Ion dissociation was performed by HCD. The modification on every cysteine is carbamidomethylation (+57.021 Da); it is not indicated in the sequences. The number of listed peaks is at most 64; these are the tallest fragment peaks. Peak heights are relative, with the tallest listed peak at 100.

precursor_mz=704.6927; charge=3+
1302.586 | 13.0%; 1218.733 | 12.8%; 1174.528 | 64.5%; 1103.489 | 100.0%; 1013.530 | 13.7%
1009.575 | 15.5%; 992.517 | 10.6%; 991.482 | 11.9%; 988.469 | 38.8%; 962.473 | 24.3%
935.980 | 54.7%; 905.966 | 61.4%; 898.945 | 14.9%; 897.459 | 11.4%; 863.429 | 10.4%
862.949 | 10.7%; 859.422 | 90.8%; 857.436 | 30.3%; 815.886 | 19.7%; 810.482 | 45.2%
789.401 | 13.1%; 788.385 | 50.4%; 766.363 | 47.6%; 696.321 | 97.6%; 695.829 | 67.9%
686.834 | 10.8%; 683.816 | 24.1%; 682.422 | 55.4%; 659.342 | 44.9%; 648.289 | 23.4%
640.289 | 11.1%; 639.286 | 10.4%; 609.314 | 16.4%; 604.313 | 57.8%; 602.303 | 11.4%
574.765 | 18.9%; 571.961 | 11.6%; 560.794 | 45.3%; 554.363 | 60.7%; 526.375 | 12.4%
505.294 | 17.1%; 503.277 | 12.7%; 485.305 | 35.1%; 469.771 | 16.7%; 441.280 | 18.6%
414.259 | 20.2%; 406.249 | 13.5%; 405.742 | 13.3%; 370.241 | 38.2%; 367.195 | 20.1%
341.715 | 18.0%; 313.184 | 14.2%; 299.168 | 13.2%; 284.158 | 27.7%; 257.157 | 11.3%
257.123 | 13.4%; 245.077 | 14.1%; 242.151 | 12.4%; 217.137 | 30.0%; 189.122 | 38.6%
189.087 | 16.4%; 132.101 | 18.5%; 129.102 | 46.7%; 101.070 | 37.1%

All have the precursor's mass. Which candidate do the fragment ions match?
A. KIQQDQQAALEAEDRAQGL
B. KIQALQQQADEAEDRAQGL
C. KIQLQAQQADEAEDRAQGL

Answer B: KIQALQQQADEAEDRAQGL. b and y ions matched to peaks: 8 for A, 20 for B and 18 for C.

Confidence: confident
What each peak is: 101.070 = Q immonium | 132.101 = y1 | 189.122 = y2 | 245.077 = internal DE | 257.123 = internal QQ | 299.168 = y3-H2O | 313.184 = internal IQA | 341.715 = b6 2+ | 370.241 = b3 | 405.742 = b7 2+ | 441.280 = b4 | 469.771 = b8 2+ | 505.294 = b9 2+ | 554.363 = b5 | 659.342 = y6 | 682.422 = b6 | 788.385 = y7 | 810.482 = b7 | 859.422 = y8 | 962.473 = b17 2+ | 988.469 = y9 | 1009.575 = b9 | 1103.489 = y10 | 1174.528 = y11 | 1302.586 = y12